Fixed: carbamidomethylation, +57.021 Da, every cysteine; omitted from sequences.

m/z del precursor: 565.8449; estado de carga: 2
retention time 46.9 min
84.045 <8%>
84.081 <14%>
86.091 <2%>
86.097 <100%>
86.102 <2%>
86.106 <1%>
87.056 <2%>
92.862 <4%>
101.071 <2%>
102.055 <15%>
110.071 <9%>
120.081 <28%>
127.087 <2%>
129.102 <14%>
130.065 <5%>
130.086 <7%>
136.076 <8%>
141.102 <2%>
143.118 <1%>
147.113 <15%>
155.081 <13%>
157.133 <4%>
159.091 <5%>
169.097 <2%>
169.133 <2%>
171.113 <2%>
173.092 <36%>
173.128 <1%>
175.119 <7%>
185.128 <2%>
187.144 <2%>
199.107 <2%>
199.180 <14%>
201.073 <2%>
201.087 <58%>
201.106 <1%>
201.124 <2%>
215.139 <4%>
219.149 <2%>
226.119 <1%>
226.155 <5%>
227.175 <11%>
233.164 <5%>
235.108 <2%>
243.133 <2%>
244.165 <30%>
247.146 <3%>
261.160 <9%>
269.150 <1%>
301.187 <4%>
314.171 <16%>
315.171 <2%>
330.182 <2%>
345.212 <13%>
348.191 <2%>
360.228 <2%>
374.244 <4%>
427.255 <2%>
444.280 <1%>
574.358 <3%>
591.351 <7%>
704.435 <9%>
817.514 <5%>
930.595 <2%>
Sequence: AELLIFVTPK, probability 99%
Mods: none | Formula: C55H91N11O14 | Theoretical neutral mass: 1129.6747 Da | Explained intensity: 83% | Backbone bonds with an ion: 8 of 9 | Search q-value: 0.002 | Precursor neutral mass: 1129.675 Da
Matched peaks: 84.045 = imm(E-H2O), 84.081 = imm(K-NH3), 86.097 = imm(L/I), 102.055 = imm(E), 120.081 = imm(F), 129.102 = y1-H2O, 130.086 = y1-NH3, 147.113 = y1, 171.113 = int. TP-CO, 173.092 = a2, 173.128 = int. VT-CO, 199.107 = int. TP, 199.180 = int. LL-CO, 201.087 = b2, 201.124 = int. VT, 215.139 = int. EL-CO, 219.149 = int. FV-CO, 226.155 = y2-H2O, 227.175 = int. LL, 233.164 = int. IF-CO, 243.133 = int. EL, 244.165 = y2, 247.146 = int. FV, 261.160 = int. IF, 314.171 = b3, 330.182 = int. FVT-H2O, 345.212 = y3, 348.191 = int. FVT, 360.228 = int. IFV, 374.244 = int. LIF, 427.255 = b4, 444.280 = y4, 591.351 = y5, 704.435 = y6, 817.514 = y7, 930.595 = y8

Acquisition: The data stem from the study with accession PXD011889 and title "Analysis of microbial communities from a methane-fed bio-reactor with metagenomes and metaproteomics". Peptides were generated by digestion with trypsin. Acquisition: HCD on Q Exactive Plus.